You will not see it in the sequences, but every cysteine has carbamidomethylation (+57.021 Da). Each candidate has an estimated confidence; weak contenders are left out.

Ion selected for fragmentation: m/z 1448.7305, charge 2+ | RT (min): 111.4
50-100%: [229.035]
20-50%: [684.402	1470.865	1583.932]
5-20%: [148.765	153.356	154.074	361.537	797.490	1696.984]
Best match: CFGAM(+15.99)CSLDAAIISTLVSSVLPVELAR (prob. 60%) / anything else (prob. 40%)
Measured neutral mass: 2895.446 Da
Fragment ions:
684.40: y6
797.49: y7
1470.87: y14
1583.93: y15

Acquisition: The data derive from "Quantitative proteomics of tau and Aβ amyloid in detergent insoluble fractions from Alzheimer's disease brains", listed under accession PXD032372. Species sampled: Homo sapiens. 1% sarkosyl extraction of frontal cortex, 100,000g pellet, trypsin or Lys-N digestion, stable isotope labelled standards, label-free LC-MS/MS on Orbitrap. The sample: material: frontal cortex; clinical group: Alzheimer's disease. Digestion enzyme: trypsin. Peptides were fragmented with HCD and the spectra were recorded on Orbitrap Eclipse.